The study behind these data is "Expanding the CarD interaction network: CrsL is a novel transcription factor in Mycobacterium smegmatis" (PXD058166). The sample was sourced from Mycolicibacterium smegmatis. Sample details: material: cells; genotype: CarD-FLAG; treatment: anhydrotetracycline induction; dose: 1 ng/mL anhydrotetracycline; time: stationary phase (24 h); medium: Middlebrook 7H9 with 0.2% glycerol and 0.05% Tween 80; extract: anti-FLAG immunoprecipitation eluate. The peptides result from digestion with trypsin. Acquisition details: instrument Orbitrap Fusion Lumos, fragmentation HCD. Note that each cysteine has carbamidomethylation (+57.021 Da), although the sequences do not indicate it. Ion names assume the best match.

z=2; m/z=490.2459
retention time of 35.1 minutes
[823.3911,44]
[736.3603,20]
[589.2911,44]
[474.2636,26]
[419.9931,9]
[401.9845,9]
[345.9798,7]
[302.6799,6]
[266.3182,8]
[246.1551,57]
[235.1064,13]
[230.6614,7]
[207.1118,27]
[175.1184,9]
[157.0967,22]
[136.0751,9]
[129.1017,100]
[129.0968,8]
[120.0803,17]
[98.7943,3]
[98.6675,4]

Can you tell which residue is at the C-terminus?
It is arginine (R).

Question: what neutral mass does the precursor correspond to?
978.477 Da, calculated as (m/z − 1.00728) × 2.

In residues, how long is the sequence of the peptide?
A total of 9 residues.

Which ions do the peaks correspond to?
y1 +R at 175.12 | y2 +A at 246.16 | y4 +ID at 474.26 | y5 +D at 589.29 | y6 +F at 736.36 | y7 +S at 823.39 | b2 +GV at 157.10 | a2 at 129.10 | internal SF-CO at 207.11 | internal SF at 235.11 | Imm-F at 120.08

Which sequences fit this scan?
GVSFDIDAR
Conf.: 99%

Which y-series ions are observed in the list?
y1, y2, y4, y5, y6 and y7.

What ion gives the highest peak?
The m/z 129.1017 peak is a2, meaning the first 2 residues (GV), charge 1+, minus CO.

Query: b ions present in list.
b2.